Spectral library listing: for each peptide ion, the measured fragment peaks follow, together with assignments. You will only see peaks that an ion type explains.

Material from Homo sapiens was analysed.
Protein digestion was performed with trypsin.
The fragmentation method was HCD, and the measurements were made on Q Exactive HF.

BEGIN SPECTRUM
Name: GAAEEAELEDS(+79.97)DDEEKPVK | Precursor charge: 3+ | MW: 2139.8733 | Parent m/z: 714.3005
#m/z,norm. int.,ion
129.067,63.6,b2
129.103,33.8,y1-H2O
130.087,13.0,y1-NH3
147.113,31.8,y1
173.093,39.7,internal AE-CO
183.077,10.7,internal AE-H2O
200.104,65.3,b3
201.088,100.0,internal AE
243.135,18.8,internal EL
311.136,9.6,b4-H2O
312.120,14.1,internal AEE-H2O
329.146,26.0,b4
330.131,41.8,internal AEE
343.235,71.5,y3
440.179,11.1,b5-H2O
471.330,15.9,y4
572.263,28.9,y10-H3PO4^2
600.374,10.4,y5
636.785,26.8,y11-H3PO4^2
676.768,15.7,y11-H2O^2
693.326,35.9,y12-H3PO4^2
729.415,12.8,y6
742.315,28.2,y12^2
793.369,36.3,y14-H3PO4^2
806.835,13.2,y13^2
842.356,36.5,y14^2
857.889,32.8,y15-H3PO4^2
858.390,42.8,y15-H3PO4^2 13C
897.871,16.8,y15-H2O^2
906.877,24.8,y15^2
962.894,22.7,y16-NH3^2
1126.467,9.8,y9
1143.519,38.7,y10-H3PO4
1272.557,16.3,y11-H3PO4
END SPECTRUM
Certainty: 99%